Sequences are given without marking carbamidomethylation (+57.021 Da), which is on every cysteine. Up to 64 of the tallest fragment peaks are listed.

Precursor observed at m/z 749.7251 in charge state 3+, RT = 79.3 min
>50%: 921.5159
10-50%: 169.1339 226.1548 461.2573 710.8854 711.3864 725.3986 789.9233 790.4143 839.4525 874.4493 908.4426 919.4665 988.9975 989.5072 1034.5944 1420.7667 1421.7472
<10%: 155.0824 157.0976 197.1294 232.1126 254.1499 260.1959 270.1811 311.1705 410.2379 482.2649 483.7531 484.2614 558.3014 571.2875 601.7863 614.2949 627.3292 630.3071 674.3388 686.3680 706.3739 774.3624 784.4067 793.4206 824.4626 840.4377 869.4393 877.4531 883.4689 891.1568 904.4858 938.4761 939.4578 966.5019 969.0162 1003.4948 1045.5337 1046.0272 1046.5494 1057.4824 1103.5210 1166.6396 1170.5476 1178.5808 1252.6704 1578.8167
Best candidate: [Carbamyl]-LGPVCVSAPASMLPVTSSRFK (secure, 99%)
Molecular formula: C98H163N27O29S2
Theoretical neutral mass: 2246.1551 Da
Precursor error: -0.7 ppm
Share of listed intensity explained: 58%
Bonds covered: 11 of 20
Precursor neutral mass: 2246.153 Da
Order not fixed by the main ion series: G2-P3, S7-A8, P9-A10, S11-M12, T16-K21
Matched peaks:
* 725.3986 = y6
* 824.4626 = y7
* 921.5159 = y8
* 461.2573 = y8++
* 1034.5944 = y9
* 1252.6704 = y11
* 1420.7667 = y13
* 710.8854 = y13++
* 1578.8167 = y15
* 789.9233 = y15++
* 839.4525 = y16++
* 919.4665 = y17++
* 969.0162 = y18++
* 1046.0272 = y20++
* 157.0976 = b1
* 311.1705 = b3
* 410.2379 = b4
* 904.4858 = y8-NH3
* 155.0824 = GP internal
* 169.1339 = PV-CO internal
* 197.1294 = PV internal
* 254.1499 = GPV internal
* 614.2949 = PVCVSA internal
* 711.3864 = y13++ M+1

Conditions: Species: Homo sapiens. Sample details: strain: U2OS; treatment: hydroxyurea; time: 2 h; extract: His10-SUMO-2 conjugate purification (denaturing). The sample was digested using trypsin. These are HCD spectra.